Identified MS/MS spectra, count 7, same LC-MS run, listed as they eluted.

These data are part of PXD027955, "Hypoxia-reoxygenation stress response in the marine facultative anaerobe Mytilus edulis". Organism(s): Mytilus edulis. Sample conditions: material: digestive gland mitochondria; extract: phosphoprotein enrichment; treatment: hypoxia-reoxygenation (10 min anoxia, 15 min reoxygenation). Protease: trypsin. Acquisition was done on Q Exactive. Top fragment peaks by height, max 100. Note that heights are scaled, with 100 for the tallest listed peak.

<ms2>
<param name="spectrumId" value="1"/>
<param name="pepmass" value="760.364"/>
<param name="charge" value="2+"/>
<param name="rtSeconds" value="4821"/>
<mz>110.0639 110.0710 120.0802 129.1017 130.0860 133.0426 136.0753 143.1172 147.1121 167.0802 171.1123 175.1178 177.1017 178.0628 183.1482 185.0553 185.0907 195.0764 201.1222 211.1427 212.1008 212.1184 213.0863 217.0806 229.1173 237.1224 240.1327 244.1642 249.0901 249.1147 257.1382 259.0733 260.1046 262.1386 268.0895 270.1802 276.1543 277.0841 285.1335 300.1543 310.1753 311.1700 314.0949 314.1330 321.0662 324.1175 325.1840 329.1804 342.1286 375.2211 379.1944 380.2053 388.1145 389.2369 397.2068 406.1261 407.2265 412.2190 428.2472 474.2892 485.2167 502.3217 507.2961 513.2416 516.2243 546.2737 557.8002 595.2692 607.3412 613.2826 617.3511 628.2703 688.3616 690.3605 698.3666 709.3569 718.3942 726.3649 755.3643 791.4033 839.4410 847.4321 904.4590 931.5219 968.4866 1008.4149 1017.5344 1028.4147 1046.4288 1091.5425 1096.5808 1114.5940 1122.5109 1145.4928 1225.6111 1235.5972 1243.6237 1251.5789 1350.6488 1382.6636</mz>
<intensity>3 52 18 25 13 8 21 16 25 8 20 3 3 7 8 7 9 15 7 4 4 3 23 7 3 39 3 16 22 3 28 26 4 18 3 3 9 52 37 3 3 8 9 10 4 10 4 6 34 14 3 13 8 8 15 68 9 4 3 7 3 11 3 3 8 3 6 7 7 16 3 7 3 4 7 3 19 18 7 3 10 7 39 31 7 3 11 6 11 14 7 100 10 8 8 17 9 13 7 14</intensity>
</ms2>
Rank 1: HFIDDTTSEVLDK
Confidence: very strong
Other contenders: nothing close
Bond coverage: 11 of 12; Species: Mytilus edulis; Neutral mass: 1518.713 Da; Stretches of unproven order: S8-E9
Fragment matches:
147.1121: y1
262.1386: y2
375.2211: y3
474.2892: y4
690.3605: y6
791.4033: y7
1122.5109: y10
1235.5972: y11
1382.6636: y12
285.1335: b2
513.2416: b4
628.2703: b5
1046.4288: b9
1145.4928: b10
129.1017: y1-H2O
130.0860: y1-NH3
380.2053: b3-H2O
1028.4147: b9-H2O
257.1382: a2
110.0710: immonium H
120.0802: immonium F
Further peaks fit a co-eluting peptide: M(ox)EEPLGETDLIEK (2+), giving y2 276.1543, b2 277.0841, y3 389.2369, b3 406.1261, y4 502.3217, y5 617.3511, y6 718.3942, y7 847.4321, y8 904.4590, y9 1017.5344, y10 1114.5940

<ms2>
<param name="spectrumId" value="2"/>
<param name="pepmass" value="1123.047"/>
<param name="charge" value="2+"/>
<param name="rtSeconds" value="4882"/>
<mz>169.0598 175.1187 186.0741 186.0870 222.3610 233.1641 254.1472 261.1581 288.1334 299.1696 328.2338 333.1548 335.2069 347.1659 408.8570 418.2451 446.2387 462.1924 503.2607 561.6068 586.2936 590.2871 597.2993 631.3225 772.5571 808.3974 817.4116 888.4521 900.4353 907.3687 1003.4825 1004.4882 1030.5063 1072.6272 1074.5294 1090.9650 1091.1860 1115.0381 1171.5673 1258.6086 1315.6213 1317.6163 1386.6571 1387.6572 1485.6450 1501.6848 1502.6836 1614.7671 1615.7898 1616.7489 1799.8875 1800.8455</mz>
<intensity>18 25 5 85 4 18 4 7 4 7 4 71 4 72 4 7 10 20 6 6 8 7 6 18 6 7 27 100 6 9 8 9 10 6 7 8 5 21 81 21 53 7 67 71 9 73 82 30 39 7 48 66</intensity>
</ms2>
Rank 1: GQFIGQIDAGSPADAGGLKDGDR
Confidence: very strong
Other contenders: nothing close
Bond coverage: 18 of 22; Species: Mytilus edulis; Neutral mass: 2244.079 Da; Stretches of unproven order: G1-Q2, G16-L18, G21-D22
Fragment matches:
175.1187: y1
347.1659: y3
462.1924: y4
590.2871: y5
817.4116: y8
888.4521: y9
1003.4825: y10
586.2936: y12++
1258.6086: y13
1315.6213: y14
1386.6571: y15
1501.6848: y16
1614.7671: y17
900.4353: y19++
1030.5063: y21++
186.0870: b2
333.1548: b3
446.2387: b4
503.2607: b5
631.3225: b6
1074.5294: b11
1171.5673: b12
169.0598: b2-NH3
418.2451: a4
233.1641: FI-CO internal
261.1581: FI internal
299.1696: IGQ internal
1004.4882: y10 isotope
1387.6572: y15 isotope
1502.6836: y16 isotope

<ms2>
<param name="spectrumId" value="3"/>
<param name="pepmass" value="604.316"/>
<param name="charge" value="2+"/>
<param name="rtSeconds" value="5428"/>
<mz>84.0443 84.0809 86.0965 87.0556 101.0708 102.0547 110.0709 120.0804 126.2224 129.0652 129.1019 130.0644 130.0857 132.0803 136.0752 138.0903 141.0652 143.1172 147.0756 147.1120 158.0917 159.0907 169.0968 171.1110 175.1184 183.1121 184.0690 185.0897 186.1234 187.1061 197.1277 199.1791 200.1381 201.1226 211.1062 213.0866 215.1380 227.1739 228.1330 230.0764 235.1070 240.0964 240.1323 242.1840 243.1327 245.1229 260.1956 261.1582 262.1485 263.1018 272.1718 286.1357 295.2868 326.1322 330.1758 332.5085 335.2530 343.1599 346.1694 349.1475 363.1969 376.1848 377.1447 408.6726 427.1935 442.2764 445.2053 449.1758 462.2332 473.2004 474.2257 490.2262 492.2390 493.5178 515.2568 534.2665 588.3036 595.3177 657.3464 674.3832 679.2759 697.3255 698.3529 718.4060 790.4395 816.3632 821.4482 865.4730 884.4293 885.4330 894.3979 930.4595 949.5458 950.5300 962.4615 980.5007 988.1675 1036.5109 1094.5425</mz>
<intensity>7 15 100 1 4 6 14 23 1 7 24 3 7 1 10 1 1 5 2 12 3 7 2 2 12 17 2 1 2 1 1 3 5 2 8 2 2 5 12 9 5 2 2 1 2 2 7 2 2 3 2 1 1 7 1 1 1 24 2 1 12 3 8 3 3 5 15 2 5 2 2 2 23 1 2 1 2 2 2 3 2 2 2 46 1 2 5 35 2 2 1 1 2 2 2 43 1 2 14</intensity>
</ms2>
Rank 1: LNDFLLETSR
Confidence: strong
Other contenders: nothing close
Bond coverage: 8 of 9; Neutral mass: 1206.617 Da; Stretches of unproven order: none
Fragment matches:
175.1184: y1
262.1485: y2
363.1969: y3
492.2390: y4
718.4060: y6
865.4730: y7
980.5007: y8
1094.5425: y9
228.1330: b2
343.1599: b3
490.2262: b4
158.0917: y1-NH3
245.1229: y2-NH3
346.1694: y3-NH3
474.2257: y4-H2O
211.1062: b2-NH3
326.1322: b3-NH3
473.2004: b4-NH3
200.1381: a2
462.2332: a4
199.1791: LL-CO internal
215.1380: LE-CO internal
227.1739: LL internal
230.0764: ND internal
235.1070: DF-CO internal
243.1327: LE internal
261.1582: FL internal
263.1018: DF internal
376.1848: DFL internal
377.1447: NDF internal
84.0443: immonium E-H2O
86.0965: immonium L/I
87.0556: immonium N
102.0547: immonium E
120.0804: immonium F

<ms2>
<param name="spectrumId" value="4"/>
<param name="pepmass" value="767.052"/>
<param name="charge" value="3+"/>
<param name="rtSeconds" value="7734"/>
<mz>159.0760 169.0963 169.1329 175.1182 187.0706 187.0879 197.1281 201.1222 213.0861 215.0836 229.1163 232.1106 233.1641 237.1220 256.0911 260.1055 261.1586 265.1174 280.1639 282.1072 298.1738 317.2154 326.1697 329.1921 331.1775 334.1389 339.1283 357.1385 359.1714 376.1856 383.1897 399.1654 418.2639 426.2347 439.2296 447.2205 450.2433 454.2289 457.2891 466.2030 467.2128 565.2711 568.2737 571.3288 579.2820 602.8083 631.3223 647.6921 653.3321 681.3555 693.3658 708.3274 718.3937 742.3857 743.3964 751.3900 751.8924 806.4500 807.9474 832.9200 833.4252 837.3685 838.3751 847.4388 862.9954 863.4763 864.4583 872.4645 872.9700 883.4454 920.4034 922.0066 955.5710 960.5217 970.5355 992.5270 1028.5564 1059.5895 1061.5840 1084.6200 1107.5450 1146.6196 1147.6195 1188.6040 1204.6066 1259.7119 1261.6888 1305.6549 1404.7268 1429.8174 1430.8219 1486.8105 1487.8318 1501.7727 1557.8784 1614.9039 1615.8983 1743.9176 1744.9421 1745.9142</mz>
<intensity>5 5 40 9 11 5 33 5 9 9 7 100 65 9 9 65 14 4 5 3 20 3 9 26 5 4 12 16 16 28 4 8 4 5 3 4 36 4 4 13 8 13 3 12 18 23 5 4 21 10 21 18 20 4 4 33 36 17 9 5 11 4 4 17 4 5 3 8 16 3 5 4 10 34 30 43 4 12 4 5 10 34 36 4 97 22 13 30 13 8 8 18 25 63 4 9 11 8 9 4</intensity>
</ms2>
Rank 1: FIDASTYPVTPDWIKDQFR
Confidence: very strong
Other contenders: nothing close
Bond coverage: 16 of 18; Species: Mytilus edulis; Neutral mass: 2298.134 Da; Stretches of unproven order: F1-I2, Q17-F18
Fragment matches:
175.1182: y1
450.2433: y3
565.2711: y4
693.3658: y5
806.4500: y6
992.5270: y7
1107.5450: y8
1204.6066: y9
602.8083: y9++
1305.6549: y10
653.3321: y10++
1404.7268: y11
1501.7727: y12
751.3900: y12++
832.9200: y13++
883.4454: y14++
261.1586: b2
376.1856: b3
447.2205: b4
742.3857: y12-H2O++
233.1641: a2
280.1639: PVT-H2O internal
298.1738: PVT internal
399.1654: PDW internal
751.8924: y12++ isotope

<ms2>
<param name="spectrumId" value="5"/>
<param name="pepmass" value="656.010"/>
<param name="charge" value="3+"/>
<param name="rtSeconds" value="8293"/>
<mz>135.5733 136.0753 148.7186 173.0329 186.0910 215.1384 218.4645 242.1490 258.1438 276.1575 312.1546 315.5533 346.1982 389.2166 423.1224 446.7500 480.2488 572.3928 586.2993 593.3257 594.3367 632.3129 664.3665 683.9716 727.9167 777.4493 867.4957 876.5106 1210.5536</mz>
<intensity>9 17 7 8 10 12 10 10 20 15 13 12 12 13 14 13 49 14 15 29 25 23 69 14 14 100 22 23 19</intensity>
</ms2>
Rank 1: QFIEGGLANC(cam)VLALGFEK
Confidence: strong
Other contenders: nothing close
Bond coverage: 8 of 17; Neutral mass: 1965.008 Da; Stretches of unproven order: Q1-I3, E4-G6, L7-C10, G15-F16, E17-K18
Fragment matches:
276.1575: y2
480.2488: y4
593.3257: y5
664.3665: y6
777.4493: y7
876.5106: y8
389.2166: b3
632.3129: b6
258.1438: y2-H2O
242.1490: GLA internal

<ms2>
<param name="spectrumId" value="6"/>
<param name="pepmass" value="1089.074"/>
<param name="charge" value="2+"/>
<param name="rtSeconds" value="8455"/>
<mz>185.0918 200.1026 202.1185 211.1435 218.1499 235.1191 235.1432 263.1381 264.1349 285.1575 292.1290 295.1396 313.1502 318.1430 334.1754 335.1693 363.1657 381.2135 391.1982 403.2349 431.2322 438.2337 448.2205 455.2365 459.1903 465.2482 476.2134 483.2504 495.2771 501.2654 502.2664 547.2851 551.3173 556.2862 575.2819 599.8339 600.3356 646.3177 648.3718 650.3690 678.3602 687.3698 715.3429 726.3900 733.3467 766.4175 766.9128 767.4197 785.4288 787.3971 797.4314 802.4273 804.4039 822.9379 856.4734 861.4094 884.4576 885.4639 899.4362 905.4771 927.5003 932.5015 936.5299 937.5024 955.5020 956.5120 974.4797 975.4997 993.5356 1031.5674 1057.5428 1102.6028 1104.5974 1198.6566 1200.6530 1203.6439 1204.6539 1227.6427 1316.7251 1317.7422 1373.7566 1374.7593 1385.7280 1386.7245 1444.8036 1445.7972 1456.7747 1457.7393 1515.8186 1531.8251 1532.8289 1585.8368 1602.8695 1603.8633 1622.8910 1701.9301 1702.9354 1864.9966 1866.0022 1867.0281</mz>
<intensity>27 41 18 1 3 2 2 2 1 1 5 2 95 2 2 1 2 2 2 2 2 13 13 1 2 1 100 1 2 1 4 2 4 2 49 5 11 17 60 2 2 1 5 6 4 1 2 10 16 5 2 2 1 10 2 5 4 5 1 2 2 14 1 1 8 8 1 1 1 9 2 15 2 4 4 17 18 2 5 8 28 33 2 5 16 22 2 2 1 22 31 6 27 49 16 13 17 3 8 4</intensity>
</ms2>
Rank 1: (ac)-AAQYVASAGLTAVFHPIGYAK
Confidence: very strong
Other contenders: nothing close
Bond coverage: 18 of 20; Species: Mytilus edulis; Neutral mass: 2176.133 Da; Stretches of unproven order: A1-A2, A20-K21
Fragment matches:
218.1499: y2
381.2135: y3
438.2337: y4
551.3173: y5
648.3718: y6
785.4288: y7
932.5015: y8
1031.5674: y9
1102.6028: y10
1203.6439: y11
1316.7251: y12
1373.7566: y13
1444.8036: y14
1531.8251: y15
766.4175: y15++
1602.8695: y16
1701.9301: y17
1864.9966: y18
185.0918: b2
313.1502: b3
476.2134: b4
575.2819: b5
646.3177: b6
733.3467: b7
861.4094: b9
1585.8368: y16-NH3
295.1396: b3-H2O
459.1903: b4-NH3
715.3429: b7-H2O
1227.6427: b13-H2O
285.1575: a3
448.2205: a4
547.2851: a5
200.1026: AQ internal
211.1435: PI internal
235.1191: HP internal
235.1432: YV-CO internal
263.1381: YV internal
264.1349: QY-CO internal
292.1290: QY internal
334.1754: YVA internal
363.1657: AQY internal
391.1982: QYV internal
455.2365: AVFH internal
502.2664: PIGYA internal
766.9128: y15++ isotope
1204.6539: y11 isotope
1374.7593: y13 isotope
1445.7972: y14 isotope
1532.8289: y15 isotope
1603.8633: y16 isotope
1702.9354: y17 isotope

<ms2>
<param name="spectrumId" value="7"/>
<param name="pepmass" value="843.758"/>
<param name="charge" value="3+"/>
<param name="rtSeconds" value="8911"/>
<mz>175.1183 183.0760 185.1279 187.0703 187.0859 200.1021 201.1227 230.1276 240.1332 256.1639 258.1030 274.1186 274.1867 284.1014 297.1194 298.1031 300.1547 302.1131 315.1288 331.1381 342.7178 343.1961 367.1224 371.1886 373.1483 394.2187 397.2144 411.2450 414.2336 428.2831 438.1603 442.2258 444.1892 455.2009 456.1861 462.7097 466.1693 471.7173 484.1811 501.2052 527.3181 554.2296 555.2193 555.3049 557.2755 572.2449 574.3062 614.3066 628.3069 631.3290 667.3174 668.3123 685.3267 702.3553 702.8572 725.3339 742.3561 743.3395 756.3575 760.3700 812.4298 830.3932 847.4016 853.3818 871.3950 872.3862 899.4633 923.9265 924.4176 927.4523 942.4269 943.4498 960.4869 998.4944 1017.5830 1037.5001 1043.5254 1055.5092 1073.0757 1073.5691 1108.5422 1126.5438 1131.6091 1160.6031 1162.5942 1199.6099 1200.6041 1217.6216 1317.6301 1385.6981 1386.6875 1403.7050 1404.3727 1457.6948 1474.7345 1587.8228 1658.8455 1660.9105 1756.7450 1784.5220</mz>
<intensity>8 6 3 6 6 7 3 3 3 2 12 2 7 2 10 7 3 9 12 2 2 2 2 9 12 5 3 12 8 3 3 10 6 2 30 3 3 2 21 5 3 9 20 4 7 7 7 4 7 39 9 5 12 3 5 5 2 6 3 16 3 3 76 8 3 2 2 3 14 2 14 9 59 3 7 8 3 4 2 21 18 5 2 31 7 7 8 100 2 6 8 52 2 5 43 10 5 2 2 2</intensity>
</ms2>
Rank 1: QADWALGEALAWGSLLSEGYHVR
Confidence: very strong
Other contenders: nothing close
Bond coverage: 21 of 22; Species: Mytilus edulis; Neutral mass: 2528.252 Da; Stretches of unproven order: Q1-A2
Fragment matches:
175.1183: y1
274.1867: y2
411.2450: y3
574.3062: y4
631.3290: y5
760.3700: y6
847.4016: y7
960.4869: y8
1073.5691: y9
1160.6031: y10
1217.6216: y11
1403.7050: y12
702.3553: y12++
1474.7345: y13
1587.8228: y14
1658.8455: y15
200.1021: b2
315.1288: b3
501.2052: b4
572.2449: b5
685.3267: b6
742.3561: b7
871.3950: b8
942.4269: b9
1055.5092: b10
1126.5438: b11
394.2187: y3-NH3
557.2755: y4-NH3
614.3066: y5-NH3
743.3395: y6-NH3
1199.6099: y11-H2O
1200.6041: y11-NH3
1385.6981: y12-H2O
1386.6875: y12-NH3
183.0760: b2-NH3
297.1194: b3-H2O
298.1031: b3-NH3
484.1811: b4-NH3
554.2296: b5-H2O
555.2193: b5-NH3
667.3174: b6-H2O
853.3818: b8-H2O
924.4176: b9-H2O
1037.5001: b10-H2O
1108.5422: b11-H2O
185.1279: AL internal
187.0703: AD internal
201.1227: SL internal
256.1639: ALA internal
274.1186: DW-CO internal
300.1547: LGE internal
302.1131: DW internal
331.1381: WGS internal
371.1886: ALGE internal
373.1483: ADW internal
444.1892: ADWA internal